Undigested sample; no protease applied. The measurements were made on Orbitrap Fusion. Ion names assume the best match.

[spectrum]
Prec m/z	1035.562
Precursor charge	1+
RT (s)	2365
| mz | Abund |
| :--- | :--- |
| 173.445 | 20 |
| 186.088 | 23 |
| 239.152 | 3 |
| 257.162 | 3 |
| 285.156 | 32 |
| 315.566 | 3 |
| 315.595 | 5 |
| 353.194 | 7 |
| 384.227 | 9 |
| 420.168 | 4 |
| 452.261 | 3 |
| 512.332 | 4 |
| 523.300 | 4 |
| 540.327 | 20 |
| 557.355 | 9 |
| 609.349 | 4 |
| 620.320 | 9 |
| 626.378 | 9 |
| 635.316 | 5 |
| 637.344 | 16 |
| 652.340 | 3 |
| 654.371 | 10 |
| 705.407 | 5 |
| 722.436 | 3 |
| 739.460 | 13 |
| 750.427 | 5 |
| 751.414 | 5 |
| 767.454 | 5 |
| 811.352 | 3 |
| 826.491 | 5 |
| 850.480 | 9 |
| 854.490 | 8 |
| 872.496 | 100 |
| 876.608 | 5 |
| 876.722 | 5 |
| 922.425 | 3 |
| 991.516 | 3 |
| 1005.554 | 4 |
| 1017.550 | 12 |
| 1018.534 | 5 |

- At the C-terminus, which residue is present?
  Tyrosine, i.e. Y.

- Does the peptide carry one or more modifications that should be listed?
  No.

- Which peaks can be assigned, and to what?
  - y5, 652.34
- y6, 751.41
- y7, 850.48
- b2, 186.09
- b3, 285.16
- b4, 384.23
- b5, 540.33
- b6, 654.37
- b7, 767.45
- b8, 854.49
- y5-NH3, 635.32
- b5-NH3, 523.30
- b6-NH3, 637.34
- b7-NH3, 750.43
- a3, 257.16
- a5, 512.33
- a6, 626.38
- a7, 739.46
- a8, 826.49
- precursor-H2O, 1017.55
- precursor-NH3, 1018.53

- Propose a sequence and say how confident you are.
  ANVVRNISY (prob. 0.99)